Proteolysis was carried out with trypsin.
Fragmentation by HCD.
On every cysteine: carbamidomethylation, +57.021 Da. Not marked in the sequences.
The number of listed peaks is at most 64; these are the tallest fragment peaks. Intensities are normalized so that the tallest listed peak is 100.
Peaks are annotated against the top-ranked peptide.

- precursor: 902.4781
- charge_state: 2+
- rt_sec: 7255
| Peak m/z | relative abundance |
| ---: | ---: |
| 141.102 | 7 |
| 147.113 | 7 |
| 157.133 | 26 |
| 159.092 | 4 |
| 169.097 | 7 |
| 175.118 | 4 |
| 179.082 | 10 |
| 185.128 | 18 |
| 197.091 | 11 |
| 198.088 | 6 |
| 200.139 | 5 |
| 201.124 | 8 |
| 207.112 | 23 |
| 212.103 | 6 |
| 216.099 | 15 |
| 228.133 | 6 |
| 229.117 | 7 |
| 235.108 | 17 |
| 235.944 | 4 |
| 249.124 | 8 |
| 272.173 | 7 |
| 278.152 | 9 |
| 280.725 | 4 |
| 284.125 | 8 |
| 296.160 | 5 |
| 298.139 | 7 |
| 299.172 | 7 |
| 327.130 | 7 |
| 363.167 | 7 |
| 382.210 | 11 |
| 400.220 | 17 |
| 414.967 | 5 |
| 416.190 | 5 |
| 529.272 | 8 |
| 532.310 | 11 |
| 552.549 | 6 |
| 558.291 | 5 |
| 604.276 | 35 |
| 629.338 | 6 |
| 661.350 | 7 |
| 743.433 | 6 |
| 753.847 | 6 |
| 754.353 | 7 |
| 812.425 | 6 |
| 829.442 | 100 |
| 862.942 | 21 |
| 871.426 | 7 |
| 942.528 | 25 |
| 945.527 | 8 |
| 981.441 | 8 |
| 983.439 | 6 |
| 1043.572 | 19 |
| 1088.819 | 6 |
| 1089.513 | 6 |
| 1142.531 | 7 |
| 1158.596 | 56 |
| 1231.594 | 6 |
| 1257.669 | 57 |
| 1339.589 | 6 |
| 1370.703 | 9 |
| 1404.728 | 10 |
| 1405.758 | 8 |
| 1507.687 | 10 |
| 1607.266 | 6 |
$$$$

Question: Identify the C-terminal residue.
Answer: Lysine, written K.

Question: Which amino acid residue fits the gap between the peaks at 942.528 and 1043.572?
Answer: Between the peaks lies a gap of 101.044, matching threonine (T), for which the residue mass is 101.048.

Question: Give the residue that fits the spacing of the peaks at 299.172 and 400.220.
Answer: Taking the difference yields 101.048, in agreement with threonine (T), residue mass 101.048.

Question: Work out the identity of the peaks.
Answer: 829.442 (y8), 1257.669 (y12), 1158.596 (y11), 157.133 (a2), 942.528 (y9), 1043.572 (y10), 185.128 (b2), 400.220 (b4), 216.099 (int NT), 532.310 (y5), 382.210 (b4-H2O), 1404.728 (y13), 249.124 (int TF), 529.272 (b5-H2O), 661.350 (y6), 141.102 (int PA-CO), 299.172 (b3), 363.167 (int NTF), 147.113 (y1), 169.097 (int PA), 298.139 (int PAE), 629.338 (y12++), 198.088 (int NT-H2O), 228.133 (int IN), 200.139 (int IN-CO)

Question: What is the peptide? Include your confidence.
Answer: AINTFVDTLPAEASNLK, confident

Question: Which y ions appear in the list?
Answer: y1, y5, y6, y8, y9, y10, y11, y12 and y13.